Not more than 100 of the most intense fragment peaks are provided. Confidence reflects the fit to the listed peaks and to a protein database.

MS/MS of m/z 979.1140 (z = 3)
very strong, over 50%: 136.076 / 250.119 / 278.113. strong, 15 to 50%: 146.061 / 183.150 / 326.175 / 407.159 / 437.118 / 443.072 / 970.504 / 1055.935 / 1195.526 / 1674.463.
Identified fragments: y11 (1195.526); b2 (278.113); b3 (407.159); a2 (250.119); imm. Y (136.076)
Rank 1: NYENPIDGMTYTLDITESNTADKDSK [low, 60%]
Observed mass: 2934.320 Da

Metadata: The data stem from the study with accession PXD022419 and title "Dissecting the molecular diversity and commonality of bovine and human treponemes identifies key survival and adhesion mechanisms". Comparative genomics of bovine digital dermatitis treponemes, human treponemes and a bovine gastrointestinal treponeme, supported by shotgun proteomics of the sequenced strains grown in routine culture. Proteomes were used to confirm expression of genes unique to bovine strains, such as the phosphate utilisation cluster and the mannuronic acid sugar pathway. Sample conditions: material: cell pellet. Protease used: trypsin. Note that the instrument was Q Exactive.